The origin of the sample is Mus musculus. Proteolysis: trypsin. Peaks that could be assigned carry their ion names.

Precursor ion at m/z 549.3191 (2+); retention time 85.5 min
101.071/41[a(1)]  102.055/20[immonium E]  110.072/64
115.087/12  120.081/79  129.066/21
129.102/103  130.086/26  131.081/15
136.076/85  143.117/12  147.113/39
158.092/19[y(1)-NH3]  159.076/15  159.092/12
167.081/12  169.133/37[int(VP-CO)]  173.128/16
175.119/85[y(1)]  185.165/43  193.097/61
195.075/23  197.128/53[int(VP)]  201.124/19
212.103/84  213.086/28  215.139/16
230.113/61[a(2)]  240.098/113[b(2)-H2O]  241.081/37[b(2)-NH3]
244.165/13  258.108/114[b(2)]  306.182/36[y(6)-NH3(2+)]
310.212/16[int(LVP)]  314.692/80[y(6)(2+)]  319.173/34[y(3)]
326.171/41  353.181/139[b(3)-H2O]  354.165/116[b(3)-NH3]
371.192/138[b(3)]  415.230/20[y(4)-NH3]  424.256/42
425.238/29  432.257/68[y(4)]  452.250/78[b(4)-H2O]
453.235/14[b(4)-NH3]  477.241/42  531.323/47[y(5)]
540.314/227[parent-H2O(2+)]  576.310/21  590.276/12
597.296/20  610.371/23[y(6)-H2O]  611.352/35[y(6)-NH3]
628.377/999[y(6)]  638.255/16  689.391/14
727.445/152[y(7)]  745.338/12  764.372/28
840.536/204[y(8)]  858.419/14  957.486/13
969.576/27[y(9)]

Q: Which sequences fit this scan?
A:
1. QELVPVLGSR: high, 99%

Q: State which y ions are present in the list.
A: y1, y3, y4, y5, y6, y7, y8 and y9.

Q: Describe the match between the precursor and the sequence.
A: The calculated value is m/z 549.3193, and the resulting error is -0.4 ppm.

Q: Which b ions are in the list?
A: b2 and b3.

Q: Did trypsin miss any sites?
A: Zero.